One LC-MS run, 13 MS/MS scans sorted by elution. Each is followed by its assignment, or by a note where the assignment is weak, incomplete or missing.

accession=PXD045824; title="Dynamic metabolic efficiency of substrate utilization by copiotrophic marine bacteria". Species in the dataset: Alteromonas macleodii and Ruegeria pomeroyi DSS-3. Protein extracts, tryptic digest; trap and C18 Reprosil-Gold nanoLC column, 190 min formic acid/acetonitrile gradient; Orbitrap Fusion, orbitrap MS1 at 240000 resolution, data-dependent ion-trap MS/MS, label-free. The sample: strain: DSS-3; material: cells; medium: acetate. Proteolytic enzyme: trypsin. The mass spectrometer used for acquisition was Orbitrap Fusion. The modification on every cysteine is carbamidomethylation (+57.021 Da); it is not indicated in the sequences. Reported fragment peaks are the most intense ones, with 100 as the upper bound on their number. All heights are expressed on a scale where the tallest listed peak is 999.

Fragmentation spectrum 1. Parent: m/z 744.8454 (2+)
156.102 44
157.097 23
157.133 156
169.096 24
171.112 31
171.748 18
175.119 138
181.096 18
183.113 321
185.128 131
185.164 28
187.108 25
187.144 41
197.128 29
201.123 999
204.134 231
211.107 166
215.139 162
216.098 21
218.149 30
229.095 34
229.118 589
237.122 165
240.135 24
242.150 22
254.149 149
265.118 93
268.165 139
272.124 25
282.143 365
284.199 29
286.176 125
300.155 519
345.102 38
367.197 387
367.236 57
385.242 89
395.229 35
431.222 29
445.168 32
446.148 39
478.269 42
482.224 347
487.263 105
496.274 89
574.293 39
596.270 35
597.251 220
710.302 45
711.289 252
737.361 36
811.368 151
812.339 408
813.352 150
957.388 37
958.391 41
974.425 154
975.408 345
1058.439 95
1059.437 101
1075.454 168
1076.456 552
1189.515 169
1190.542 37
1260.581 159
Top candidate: unassigned
Some peaks fit a peptide that may have been co-isolated: EVALTYTNNDYGK, 2+, precursor 744.35. Ions: y2+ 204.134, b2+ 229.118, b3+ 300.155, y3+ 367.197, y4+ 482.224, y5+ 596.270, y8+ 974.425

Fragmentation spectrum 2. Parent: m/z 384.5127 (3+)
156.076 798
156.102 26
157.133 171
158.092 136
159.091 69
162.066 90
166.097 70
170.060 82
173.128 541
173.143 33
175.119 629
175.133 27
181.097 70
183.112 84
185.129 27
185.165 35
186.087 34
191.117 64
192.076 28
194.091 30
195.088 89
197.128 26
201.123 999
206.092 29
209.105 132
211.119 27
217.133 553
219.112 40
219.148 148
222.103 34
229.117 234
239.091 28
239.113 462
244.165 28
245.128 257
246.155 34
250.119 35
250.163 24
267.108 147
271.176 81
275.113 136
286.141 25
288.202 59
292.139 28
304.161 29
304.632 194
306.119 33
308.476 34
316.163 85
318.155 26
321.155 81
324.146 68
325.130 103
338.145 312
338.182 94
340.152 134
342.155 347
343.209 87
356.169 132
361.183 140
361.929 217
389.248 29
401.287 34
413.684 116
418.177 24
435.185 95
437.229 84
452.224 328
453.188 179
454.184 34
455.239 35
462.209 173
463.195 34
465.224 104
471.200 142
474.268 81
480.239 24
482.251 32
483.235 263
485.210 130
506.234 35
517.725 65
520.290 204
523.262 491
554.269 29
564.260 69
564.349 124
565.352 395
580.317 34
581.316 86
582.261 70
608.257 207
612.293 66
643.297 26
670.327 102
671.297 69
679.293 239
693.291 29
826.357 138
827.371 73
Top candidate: unidentified

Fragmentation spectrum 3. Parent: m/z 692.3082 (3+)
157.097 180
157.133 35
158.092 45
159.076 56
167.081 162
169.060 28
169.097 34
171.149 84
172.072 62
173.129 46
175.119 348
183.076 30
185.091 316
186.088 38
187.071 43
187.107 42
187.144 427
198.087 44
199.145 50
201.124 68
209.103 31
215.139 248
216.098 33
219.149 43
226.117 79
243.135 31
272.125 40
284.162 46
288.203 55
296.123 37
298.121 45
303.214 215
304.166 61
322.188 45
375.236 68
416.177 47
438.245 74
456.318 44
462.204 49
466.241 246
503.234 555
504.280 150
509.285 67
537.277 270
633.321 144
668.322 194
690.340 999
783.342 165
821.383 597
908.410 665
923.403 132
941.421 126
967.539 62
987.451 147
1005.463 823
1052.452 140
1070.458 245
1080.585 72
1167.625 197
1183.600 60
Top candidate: unknown

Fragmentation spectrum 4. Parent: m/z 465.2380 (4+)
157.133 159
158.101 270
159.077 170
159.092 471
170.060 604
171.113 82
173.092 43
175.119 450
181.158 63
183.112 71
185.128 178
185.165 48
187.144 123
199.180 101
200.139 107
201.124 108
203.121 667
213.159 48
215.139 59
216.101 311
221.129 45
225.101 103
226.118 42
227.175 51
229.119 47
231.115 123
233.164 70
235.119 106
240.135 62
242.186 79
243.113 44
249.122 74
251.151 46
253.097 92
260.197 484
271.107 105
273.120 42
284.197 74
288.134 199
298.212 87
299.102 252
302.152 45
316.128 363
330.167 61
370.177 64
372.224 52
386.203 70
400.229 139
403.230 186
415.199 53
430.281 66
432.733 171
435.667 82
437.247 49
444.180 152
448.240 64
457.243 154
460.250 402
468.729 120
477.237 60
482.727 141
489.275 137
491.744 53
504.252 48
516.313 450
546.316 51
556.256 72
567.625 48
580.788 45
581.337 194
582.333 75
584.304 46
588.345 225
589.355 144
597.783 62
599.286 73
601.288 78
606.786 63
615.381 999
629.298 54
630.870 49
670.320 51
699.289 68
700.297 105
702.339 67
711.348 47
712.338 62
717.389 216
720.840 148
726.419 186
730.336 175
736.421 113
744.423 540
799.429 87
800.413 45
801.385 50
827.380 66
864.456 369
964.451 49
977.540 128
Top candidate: SATLDRDEPHFTLDLK
Match probability: 0.60
Not ruled out: none of these 0.40
Fragment assignments:
- 260.197: y2+
- 159.077: b2+
- 589.355: y5+
- 736.421: y6+
- 242.186: y2-H2O+
- 599.286: y10-NH3++
- 437.247: y7++
Looks chimeric with: MVALIFEKPSTR, 3+, precursor 464.60. Ions: y1+ 175.119, b2+ 231.115, b3+ 302.152, y4+ 460.250, y5+ 588.345, y6+ 717.389, y7+ 864.456, y8+ 977.540

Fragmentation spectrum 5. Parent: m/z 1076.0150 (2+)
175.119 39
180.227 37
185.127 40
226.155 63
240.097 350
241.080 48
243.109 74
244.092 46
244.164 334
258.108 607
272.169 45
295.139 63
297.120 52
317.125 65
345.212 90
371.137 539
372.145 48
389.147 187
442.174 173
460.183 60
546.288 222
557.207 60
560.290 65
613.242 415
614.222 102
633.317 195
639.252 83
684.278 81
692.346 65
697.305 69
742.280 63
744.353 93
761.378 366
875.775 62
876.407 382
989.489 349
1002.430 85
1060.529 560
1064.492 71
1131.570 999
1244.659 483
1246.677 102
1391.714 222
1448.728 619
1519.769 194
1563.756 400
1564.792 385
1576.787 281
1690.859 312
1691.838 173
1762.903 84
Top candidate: no confident match
Some peaks fit a peptide that may have been co-isolated: EQMANGAGFIAALDQSGGSTPK, 2+, precursor 1075.51. Ions: y2+ 244.164, b2+ 258.108, y3+ 345.212, b3+ 389.147, b4+ 460.183, y6+ 546.288, y7+ 633.317, y8+ 761.378, y9+ 876.407, y10+ 989.489, y11+ 1060.529, y12+ 1131.570, y14+ 1391.714, y16+ 1519.769, y17+ 1576.787

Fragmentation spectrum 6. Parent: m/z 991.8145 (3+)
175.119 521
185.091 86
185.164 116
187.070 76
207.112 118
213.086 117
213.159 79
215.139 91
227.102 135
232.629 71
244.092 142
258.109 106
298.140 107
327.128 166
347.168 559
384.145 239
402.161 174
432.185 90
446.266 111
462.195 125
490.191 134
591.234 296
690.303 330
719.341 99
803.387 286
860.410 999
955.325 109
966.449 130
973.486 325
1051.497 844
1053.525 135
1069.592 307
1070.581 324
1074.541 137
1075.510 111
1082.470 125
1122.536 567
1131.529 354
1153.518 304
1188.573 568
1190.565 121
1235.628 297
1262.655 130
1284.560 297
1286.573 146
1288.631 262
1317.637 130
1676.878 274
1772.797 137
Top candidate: unidentified

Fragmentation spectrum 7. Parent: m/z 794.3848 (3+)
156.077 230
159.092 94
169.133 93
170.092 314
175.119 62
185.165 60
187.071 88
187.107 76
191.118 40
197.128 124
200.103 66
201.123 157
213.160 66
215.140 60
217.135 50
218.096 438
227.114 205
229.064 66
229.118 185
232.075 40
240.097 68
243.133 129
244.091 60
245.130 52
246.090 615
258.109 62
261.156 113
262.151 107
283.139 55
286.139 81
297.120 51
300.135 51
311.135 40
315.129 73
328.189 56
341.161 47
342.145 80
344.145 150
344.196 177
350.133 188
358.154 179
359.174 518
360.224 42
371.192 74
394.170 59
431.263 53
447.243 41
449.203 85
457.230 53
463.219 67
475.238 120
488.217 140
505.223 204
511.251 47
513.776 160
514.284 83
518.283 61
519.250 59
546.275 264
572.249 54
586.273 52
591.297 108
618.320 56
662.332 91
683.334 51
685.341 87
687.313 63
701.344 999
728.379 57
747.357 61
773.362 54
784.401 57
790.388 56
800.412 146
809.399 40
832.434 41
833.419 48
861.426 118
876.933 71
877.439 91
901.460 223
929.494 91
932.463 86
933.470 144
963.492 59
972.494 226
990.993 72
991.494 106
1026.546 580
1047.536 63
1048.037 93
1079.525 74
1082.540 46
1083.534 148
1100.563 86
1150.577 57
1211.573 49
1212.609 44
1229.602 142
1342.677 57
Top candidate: no peptide assigned
Some peaks fit a peptide that may have been co-isolated: NMLEQATVPVFMAH, 2+, precursor 794.38. Ions: y1+ 156.077, y2+ 227.114, b2+ 246.090, y3+ 358.154, b3+ 359.174, b4+ 488.217, y4+ 505.223, b6+ 687.313, y6+ 701.344, y7+ 800.412, y8+ 901.460, y9+ 972.494, y10+ 1100.563, y11+ 1229.602, y12+ 1342.677

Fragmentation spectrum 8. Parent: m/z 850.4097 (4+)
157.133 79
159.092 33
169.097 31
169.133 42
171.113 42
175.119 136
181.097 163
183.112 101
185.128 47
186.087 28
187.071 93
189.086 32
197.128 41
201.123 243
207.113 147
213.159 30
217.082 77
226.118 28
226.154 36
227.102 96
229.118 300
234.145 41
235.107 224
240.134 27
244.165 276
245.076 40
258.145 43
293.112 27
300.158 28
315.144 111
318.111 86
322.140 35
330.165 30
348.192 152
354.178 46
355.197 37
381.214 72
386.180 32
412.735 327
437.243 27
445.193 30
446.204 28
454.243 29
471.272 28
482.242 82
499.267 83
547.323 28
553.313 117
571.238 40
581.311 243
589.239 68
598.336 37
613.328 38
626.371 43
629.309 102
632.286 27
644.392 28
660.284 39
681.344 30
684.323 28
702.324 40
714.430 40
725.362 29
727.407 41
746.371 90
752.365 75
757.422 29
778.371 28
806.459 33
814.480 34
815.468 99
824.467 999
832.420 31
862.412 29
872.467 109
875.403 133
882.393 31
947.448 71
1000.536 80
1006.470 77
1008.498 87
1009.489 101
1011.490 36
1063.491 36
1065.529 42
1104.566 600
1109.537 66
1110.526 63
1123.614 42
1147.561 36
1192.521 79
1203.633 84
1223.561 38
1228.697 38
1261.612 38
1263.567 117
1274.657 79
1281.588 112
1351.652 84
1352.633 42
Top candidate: none found

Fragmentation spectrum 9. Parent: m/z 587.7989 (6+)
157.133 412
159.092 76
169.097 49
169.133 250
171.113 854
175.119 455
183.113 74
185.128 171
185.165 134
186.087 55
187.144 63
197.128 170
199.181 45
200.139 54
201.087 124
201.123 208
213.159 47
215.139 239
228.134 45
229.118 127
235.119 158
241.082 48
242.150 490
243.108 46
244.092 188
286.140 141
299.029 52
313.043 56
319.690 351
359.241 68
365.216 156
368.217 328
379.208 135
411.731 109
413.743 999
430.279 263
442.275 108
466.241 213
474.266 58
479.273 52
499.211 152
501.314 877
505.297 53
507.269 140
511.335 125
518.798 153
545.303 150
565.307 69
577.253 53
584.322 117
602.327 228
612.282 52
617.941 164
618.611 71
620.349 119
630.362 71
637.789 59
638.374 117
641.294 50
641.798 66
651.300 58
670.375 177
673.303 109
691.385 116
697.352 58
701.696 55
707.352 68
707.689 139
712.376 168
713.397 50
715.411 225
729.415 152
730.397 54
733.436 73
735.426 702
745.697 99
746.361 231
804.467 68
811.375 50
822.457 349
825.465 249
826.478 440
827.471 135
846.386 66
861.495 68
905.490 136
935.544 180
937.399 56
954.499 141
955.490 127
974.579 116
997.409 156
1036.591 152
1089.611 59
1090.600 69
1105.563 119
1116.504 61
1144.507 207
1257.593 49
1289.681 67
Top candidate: no reliable match

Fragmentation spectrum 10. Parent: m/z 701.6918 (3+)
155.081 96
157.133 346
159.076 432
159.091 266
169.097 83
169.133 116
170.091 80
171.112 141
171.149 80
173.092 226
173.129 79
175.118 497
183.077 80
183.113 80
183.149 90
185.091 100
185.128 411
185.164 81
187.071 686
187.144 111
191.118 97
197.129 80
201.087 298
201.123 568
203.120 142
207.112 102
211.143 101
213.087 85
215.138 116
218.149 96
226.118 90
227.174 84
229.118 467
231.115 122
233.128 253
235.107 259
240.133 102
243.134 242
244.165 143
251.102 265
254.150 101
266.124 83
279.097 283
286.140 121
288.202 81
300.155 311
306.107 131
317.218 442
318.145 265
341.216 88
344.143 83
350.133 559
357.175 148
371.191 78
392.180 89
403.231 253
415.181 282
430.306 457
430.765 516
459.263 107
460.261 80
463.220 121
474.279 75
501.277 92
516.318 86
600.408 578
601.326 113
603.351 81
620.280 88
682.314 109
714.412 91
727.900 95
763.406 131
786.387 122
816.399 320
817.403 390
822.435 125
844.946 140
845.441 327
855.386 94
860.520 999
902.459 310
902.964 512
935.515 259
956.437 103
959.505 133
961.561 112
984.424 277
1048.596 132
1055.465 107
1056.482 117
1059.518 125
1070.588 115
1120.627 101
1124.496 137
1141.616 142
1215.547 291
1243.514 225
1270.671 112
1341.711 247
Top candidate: ADVEKYTHPDGREAVFLR
Match probability: 0.60
Not ruled out: none of these 0.40
Fragment assignments:
- 187.071: b2+
- 175.118: y1+
- 159.076: a2+
- 415.181: b4+
- 1141.616: y10-H2O+
- 844.946: y14++
- 286.140: b3+
- 288.202: y2+
- 474.279: y8++

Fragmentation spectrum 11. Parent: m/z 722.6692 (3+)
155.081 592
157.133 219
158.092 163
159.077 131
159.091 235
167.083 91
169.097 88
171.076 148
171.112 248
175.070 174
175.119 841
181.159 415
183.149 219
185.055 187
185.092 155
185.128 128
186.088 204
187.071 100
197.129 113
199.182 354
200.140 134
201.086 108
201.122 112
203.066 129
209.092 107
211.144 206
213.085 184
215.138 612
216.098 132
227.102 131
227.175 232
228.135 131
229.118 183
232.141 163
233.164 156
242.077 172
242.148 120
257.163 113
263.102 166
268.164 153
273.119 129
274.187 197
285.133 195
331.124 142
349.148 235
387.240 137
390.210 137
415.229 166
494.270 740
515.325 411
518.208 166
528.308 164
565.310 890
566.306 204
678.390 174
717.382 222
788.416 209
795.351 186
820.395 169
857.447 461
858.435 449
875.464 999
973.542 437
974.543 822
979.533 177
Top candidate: not identified

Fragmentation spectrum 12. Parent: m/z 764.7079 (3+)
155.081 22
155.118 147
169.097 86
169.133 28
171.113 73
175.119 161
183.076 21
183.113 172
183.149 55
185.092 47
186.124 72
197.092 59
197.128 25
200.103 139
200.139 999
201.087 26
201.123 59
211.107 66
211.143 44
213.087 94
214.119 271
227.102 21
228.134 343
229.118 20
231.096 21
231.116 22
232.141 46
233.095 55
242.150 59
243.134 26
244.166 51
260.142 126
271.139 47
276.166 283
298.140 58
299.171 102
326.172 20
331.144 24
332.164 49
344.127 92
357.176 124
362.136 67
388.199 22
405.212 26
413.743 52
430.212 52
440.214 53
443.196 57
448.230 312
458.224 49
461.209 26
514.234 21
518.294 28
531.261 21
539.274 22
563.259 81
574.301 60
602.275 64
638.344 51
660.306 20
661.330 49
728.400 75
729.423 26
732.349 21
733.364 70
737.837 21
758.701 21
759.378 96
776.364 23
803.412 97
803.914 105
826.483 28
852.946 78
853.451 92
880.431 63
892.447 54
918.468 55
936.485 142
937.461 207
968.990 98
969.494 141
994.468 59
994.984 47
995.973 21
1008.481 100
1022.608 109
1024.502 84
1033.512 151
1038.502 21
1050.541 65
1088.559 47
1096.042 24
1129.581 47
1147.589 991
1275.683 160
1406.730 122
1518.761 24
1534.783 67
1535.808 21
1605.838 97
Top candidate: VNANADREVSSRGYFEPAPGR
Match probability: 0.25
Not ruled out: NTELKERSASQSHFIDLCR at M+1 0.10; none of these 0.65
Fragment assignments, assuming the first:
- 214.119: b2+
- 175.119: y1+
- 969.494: b9+
- 563.259: b11-H2O++
- 186.124: a2+
- 197.092: b2-NH3+
- 232.141: y2+
- 995.973: y18-NH3++
- 758.701: precursor-H2O+++
- 1038.502: b10-H2O+
Looks chimeric with: NIETMVAQMKPLGFGLDWSR, 3+, precursor 765.05. Ions: b2+ 228.134, b3+ 357.176, y3+ 448.230, b4+ 458.224, y6+ 733.364, y7+ 880.431, y9+ 1050.541, y10+ 1147.589, y11+ 1275.683, y12+ 1406.730, y13+ 1534.783

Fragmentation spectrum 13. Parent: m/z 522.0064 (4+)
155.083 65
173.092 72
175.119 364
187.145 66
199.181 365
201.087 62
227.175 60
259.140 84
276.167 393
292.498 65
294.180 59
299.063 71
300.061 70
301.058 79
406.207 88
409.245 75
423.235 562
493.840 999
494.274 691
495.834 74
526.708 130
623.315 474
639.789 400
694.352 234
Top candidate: unidentified